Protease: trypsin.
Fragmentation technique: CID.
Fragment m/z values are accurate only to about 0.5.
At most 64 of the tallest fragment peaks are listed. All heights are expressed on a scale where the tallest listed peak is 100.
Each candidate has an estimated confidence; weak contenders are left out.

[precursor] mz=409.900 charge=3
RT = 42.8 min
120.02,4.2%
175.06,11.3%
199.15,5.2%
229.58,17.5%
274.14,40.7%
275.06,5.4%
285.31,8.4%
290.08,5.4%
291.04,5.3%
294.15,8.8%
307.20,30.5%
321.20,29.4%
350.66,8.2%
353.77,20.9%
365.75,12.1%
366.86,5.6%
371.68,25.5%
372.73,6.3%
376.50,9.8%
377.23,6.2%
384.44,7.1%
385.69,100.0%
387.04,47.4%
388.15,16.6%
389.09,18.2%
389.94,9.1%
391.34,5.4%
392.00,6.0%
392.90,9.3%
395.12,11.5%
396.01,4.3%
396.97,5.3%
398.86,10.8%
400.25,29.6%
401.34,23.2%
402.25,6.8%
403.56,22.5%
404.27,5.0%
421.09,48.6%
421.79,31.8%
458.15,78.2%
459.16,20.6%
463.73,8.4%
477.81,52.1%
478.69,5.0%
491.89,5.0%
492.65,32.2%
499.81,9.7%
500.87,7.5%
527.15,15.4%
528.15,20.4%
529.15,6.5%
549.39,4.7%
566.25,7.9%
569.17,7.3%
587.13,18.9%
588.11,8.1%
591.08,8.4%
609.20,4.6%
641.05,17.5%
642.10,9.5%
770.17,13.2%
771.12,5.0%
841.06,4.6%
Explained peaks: 175.06 -> y1 +R, 274.14 -> y2 +V, 387.04 -> y3 +I, 458.15 -> y4 +A, 229.58 -> y4^2, 587.13 -> y5 +E, 294.15 -> y5^2, 350.66 -> y6^2 +L, 528.15 -> b5, 641.05 -> b6 +L, 321.20 -> b6^2, 770.17 -> b7 +E, 385.69 -> b7^2, 421.09 -> b8^2 +A, 477.81 -> b9^2 +I, 527.15 -> b10^2 +V, 569.17 -> y5-H2O, 376.50 -> b7-H2O^2, 388.15 -> y3 13C, 459.16 -> y4 13C, 529.15 -> b5 13C, 588.11 -> y5 13C, 642.10 -> b6 13C, 771.12 -> b7 13C
Plausible peptides:
#1 IHGGYLEAIVR | secure, 99%
Theoretical neutral mass: 1226.6772 Da; Intensity explained: 58%; Cleavages seen: 6 of 10; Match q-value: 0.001; Residues the ladder does not order: I1-Y5